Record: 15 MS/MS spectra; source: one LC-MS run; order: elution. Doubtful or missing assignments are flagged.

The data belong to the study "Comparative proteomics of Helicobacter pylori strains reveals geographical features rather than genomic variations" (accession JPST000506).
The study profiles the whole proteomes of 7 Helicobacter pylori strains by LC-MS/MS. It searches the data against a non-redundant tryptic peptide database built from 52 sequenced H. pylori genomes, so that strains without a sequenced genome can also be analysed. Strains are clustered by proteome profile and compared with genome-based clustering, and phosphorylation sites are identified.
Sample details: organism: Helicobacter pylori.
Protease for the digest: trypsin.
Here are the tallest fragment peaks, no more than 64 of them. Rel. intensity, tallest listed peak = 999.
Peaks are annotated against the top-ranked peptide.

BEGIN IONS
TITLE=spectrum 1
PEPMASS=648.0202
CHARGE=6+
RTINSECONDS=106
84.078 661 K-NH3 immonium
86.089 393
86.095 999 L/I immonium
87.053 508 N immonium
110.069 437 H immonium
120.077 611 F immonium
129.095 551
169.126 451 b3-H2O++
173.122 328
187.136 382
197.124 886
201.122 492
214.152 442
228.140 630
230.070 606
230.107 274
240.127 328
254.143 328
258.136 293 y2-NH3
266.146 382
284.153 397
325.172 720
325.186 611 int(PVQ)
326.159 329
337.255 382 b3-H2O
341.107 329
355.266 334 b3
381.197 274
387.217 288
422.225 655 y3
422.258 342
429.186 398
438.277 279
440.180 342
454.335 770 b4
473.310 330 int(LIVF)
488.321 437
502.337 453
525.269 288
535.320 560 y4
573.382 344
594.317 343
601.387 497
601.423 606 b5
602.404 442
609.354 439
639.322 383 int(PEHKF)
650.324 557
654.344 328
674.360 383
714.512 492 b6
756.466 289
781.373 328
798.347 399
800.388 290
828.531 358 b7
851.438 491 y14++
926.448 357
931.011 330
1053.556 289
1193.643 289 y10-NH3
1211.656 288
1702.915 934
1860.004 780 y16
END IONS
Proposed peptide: KLIVFLNENN(+0.98)VPVQLTSISAPEHKFEGLTQIFQK (confidence 30%); alternatively KLIVFLNENNVPVQLTSISAPEHKFEGLTQIFQK at M+1 (confidence 20%); alternatively KLIVFLNEN(+0.98)NVPVQLTSISAPEHKFEGLTQIFQK (confidence 20%); alternatively KLIVFLNENNVPVQ(+0.98)LTSISAPEHKFEGLTQIFQK (confidence 5%); alternatively something else (confidence 25%)

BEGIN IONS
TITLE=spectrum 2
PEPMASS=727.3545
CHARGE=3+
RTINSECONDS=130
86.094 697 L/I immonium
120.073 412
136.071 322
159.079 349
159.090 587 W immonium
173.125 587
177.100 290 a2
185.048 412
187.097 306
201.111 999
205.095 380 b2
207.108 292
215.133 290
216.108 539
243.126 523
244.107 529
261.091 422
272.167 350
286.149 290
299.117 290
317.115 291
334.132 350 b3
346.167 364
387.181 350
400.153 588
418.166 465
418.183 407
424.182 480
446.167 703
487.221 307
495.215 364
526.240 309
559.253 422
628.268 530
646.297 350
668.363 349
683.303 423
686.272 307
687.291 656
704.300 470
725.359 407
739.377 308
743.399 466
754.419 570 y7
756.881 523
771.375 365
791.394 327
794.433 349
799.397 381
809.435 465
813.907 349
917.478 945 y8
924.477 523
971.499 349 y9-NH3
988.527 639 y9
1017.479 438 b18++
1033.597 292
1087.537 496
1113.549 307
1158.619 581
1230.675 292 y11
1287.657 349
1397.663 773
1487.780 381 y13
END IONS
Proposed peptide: FGEMEVWALEAYGAAH(+57.02)TLK (confidence 35%); alternatively something else (confidence 65%)

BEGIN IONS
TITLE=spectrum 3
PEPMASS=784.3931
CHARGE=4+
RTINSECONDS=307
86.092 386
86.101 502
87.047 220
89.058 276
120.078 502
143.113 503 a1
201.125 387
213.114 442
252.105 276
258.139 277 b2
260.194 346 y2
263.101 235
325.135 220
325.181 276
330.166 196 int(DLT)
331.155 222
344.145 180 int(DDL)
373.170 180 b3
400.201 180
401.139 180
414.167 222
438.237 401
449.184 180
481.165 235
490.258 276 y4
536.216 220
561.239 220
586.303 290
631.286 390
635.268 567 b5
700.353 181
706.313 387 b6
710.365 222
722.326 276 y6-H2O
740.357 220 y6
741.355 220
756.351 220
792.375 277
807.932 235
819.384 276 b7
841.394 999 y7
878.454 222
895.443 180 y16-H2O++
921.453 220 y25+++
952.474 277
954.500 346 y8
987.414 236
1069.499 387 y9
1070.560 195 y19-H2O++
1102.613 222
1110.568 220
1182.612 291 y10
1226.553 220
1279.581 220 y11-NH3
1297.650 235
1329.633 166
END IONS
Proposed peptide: (+57.02)-LSDFDAIASNHVSITPLNLDLTSYDDLK (confidence 35%); alternatively something else (confidence 65%)

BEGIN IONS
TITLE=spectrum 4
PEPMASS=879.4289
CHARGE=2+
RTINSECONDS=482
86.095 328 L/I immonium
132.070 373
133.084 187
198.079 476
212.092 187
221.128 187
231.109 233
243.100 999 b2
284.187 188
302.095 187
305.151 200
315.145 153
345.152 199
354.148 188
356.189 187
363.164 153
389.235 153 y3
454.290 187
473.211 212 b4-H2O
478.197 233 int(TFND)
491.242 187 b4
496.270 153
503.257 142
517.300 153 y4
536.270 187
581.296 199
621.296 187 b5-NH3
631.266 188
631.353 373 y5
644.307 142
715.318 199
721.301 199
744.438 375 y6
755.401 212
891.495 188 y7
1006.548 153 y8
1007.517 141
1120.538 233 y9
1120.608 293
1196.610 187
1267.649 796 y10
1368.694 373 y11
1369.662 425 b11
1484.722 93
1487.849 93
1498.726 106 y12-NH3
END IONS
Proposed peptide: (+57.02)-GQFTFNDFLNQIEK (confidence 70%); alternatively something else (confidence 30%)

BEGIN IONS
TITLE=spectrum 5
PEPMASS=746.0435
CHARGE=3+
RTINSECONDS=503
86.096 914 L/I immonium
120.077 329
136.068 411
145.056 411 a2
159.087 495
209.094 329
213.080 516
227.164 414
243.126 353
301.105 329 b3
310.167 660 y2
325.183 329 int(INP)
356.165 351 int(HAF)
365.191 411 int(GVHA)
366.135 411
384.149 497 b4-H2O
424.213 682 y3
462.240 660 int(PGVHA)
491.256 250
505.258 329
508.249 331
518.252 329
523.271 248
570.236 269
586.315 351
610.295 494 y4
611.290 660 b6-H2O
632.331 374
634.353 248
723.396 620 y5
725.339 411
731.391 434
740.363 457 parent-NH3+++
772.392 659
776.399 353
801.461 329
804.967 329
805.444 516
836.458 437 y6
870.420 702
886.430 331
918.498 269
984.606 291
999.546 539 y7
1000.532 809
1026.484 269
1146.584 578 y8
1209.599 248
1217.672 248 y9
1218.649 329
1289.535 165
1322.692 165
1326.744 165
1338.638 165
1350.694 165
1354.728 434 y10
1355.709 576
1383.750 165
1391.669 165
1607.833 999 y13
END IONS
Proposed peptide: N(+0.98)GQTINPGVHAFYIIWNYK (confidence 75%); alternatively NGQTIN(+0.98)PGVHAFYIIWNYK (confidence 10%); alternatively something else (confidence 15%)

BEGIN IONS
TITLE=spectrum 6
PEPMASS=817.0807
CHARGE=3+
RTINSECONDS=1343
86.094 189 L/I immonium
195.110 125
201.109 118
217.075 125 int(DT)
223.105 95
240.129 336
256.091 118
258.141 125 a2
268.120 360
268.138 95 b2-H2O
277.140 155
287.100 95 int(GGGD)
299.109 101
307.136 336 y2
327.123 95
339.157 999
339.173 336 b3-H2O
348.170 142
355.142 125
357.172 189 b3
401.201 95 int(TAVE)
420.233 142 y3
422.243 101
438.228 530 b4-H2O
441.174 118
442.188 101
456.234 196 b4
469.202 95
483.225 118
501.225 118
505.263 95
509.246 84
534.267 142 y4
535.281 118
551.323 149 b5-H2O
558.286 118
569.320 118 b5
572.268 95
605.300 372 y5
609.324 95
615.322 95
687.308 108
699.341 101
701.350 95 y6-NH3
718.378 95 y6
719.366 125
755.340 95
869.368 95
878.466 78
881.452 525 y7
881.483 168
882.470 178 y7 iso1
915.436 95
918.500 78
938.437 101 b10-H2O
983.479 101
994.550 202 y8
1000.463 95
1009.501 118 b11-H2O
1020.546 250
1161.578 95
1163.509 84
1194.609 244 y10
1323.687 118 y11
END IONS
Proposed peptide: E(+57.02)VAVLGGGDTAVEEAIYLANIC(+57.02)K (confidence 45%); alternatively (+57.02)-EVAVLGGGDTAVEEAIYLANIC(+57.02)K (confidence 15%); alternatively something else (confidence 40%)
Localization is not certain.

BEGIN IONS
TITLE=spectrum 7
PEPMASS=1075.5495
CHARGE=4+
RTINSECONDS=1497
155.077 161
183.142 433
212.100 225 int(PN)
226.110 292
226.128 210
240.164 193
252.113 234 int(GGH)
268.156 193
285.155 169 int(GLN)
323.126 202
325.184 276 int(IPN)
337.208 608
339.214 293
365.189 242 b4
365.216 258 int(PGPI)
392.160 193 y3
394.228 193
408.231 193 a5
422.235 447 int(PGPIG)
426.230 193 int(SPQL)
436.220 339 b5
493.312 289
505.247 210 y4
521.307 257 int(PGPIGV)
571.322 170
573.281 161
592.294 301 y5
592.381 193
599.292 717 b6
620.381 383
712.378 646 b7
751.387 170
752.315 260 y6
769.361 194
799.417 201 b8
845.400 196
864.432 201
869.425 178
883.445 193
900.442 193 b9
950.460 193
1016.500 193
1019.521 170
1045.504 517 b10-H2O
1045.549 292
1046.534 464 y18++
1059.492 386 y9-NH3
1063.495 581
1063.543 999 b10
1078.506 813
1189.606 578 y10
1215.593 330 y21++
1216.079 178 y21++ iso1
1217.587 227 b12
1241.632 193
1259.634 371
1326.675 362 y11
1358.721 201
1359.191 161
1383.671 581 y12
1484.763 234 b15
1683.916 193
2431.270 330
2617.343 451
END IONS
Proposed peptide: IGGHAYLSTYPGPIGVVVSPQLFGLNNYGHIPNLC(+57.02)SLC(+57.02)GR at M+1 (confidence 65%); alternatively IGGHAYLSTYPGPIGVVVSPQ(+0.98)LFGLNNYGHIPNLC(+57.02)SLC(+57.02)GR (confidence 10%); alternatively IGGHAYLSTYPGPIGVVVSPQLFGLN(+0.98)NYGHIPNLC(+57.02)SLC(+57.02)GR (confidence 5%); alternatively something else (confidence 20%)

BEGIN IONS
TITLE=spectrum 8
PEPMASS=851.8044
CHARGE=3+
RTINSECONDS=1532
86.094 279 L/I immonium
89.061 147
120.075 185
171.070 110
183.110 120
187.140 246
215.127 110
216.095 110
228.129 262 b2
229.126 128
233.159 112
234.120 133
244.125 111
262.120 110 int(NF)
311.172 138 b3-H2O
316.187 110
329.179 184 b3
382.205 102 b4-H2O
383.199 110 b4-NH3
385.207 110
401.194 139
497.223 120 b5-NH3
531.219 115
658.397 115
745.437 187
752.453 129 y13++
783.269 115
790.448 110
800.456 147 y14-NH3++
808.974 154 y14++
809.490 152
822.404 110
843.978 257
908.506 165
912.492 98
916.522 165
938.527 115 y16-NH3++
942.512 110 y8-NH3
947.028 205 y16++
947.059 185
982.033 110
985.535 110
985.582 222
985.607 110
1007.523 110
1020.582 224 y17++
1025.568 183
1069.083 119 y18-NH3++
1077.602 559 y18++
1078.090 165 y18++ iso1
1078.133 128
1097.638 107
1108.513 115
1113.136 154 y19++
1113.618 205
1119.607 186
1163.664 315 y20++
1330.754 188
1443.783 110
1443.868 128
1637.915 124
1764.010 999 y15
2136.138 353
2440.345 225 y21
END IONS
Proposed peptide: INTANFQ(+0.98)FLFNLGLRMNLARAK (confidence 45%); alternatively INTANFQFLFNLGLRMN(+0.98)LARAK (confidence 20%); alternatively INTANFQFLFN(+0.98)LGLRMNLARAK (confidence 20%); alternatively something else (confidence 15%)
Localization is not certain.

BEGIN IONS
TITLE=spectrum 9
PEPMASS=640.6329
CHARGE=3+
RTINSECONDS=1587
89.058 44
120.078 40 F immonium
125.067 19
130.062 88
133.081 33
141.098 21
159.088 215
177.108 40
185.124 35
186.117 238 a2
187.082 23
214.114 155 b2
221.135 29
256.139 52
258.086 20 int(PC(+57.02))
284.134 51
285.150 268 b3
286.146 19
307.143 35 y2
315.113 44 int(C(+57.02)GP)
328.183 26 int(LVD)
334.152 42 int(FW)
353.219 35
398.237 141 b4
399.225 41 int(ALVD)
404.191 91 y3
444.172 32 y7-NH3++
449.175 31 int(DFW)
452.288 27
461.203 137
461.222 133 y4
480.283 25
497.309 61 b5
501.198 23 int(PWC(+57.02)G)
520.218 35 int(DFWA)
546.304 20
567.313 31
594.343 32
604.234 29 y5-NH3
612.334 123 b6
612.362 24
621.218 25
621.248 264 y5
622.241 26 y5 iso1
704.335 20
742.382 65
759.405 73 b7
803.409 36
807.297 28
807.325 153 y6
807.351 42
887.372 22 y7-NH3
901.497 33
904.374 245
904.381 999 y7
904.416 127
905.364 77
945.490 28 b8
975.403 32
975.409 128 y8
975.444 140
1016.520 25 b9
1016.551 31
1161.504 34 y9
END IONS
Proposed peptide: (+57.02)-GVALVDFWAPWC(+57.02)GPC(+57.02)K (confidence 70%); alternatively something else (confidence 30%)

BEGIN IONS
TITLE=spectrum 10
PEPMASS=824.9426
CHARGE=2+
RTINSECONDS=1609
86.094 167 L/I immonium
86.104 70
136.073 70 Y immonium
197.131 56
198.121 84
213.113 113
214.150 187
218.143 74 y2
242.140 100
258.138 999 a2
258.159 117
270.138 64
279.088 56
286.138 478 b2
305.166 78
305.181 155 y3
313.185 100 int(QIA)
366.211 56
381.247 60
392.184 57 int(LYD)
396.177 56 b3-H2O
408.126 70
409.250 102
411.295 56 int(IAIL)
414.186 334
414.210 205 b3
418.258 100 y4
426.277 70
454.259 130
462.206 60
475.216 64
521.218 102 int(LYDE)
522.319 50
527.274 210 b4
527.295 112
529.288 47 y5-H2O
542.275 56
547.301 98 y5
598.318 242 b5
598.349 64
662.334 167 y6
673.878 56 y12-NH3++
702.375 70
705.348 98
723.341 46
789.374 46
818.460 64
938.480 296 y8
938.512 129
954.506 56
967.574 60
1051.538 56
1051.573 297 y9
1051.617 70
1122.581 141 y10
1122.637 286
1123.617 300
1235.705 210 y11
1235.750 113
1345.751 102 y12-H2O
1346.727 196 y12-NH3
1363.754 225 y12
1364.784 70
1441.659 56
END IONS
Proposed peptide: (+57.02)-DIQIAILYDELSAK (confidence 70%); alternatively something else (confidence 30%)

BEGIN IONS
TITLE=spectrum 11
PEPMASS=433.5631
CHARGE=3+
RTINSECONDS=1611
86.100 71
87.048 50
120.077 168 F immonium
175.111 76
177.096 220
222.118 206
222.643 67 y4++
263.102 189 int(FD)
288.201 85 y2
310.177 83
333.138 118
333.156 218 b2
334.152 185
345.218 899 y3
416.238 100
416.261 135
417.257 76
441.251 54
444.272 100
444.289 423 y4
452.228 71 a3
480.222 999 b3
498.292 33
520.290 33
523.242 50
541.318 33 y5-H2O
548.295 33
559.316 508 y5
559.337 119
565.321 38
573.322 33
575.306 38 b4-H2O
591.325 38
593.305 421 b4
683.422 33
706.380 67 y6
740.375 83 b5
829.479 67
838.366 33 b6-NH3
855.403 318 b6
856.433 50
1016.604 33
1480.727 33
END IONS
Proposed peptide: (+57.02)-FQFLFDVGLR (confidence 75%); alternatively something else (confidence 25%)

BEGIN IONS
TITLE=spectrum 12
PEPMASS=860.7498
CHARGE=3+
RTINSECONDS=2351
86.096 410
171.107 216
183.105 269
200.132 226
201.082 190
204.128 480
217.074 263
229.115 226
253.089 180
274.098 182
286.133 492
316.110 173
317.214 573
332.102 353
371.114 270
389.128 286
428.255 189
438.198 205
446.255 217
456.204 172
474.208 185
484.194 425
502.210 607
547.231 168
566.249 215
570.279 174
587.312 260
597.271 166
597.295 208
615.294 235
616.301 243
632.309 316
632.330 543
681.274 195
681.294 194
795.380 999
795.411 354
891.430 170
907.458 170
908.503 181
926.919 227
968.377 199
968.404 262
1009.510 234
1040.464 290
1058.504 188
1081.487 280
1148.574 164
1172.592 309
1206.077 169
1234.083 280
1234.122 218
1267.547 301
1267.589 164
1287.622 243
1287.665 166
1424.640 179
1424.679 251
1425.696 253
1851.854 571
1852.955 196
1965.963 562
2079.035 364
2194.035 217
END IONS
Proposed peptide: unidentified

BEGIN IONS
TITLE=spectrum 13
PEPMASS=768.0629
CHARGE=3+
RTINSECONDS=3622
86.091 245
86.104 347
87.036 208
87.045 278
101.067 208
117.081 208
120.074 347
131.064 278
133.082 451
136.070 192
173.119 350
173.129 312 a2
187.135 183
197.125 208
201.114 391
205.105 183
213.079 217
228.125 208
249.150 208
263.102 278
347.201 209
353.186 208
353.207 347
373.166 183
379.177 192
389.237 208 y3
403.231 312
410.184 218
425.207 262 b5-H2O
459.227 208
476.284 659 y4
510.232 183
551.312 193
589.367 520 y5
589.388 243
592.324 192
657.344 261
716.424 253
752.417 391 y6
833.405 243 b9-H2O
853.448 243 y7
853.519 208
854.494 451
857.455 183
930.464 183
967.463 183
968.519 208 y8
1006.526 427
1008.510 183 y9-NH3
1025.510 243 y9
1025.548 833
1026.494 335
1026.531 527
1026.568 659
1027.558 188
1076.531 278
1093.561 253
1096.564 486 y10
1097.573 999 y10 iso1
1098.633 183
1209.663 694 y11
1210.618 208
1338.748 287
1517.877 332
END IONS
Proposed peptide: SLNAGFFGGIQLAGDTYISTLR at M+1 (confidence 60%); alternatively SLNAGFFGGIQ(+0.98)LAGDTYISTLR (confidence 20%); alternatively SLN(+0.98)AGFFGGIQLAGDTYISTLR (confidence 10%)

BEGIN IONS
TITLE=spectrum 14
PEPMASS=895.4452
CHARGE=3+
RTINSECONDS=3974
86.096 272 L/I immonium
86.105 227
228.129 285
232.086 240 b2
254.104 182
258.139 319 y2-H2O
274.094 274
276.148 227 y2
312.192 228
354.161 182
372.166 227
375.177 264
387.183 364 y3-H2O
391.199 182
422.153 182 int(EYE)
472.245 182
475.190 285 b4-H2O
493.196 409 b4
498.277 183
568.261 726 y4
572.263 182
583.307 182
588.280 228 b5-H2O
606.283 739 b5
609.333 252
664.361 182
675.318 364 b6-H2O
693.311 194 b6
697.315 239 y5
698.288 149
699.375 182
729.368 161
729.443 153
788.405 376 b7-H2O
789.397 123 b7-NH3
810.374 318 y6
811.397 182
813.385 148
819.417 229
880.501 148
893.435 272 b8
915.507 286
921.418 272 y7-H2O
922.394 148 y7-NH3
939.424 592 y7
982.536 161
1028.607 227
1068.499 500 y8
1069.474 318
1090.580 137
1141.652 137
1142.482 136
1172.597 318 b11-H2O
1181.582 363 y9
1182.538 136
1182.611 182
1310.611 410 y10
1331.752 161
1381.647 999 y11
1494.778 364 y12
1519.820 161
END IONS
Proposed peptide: (+57.02)-SSFNISLSPSLLAEIEEIEYEEK (confidence 65%); alternatively something else (confidence 35%)

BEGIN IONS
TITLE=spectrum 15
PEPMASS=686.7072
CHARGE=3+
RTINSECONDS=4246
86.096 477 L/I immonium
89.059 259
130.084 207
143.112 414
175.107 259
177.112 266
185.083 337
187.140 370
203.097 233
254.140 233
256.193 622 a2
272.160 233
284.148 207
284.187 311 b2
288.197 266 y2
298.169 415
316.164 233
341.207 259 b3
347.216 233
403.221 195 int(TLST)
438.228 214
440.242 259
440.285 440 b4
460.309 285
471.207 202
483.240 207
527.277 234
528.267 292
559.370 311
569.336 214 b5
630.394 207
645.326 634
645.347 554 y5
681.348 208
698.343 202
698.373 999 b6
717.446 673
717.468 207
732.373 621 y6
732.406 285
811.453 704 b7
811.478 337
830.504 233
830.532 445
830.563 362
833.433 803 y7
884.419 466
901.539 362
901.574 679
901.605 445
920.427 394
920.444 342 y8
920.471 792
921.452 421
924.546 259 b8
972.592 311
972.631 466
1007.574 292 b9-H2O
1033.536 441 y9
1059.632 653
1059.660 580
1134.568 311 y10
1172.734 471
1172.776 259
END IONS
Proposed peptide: (+57.02)-ILGVEEIITLSTSPMELR (confidence 60%); alternatively something else (confidence 40%)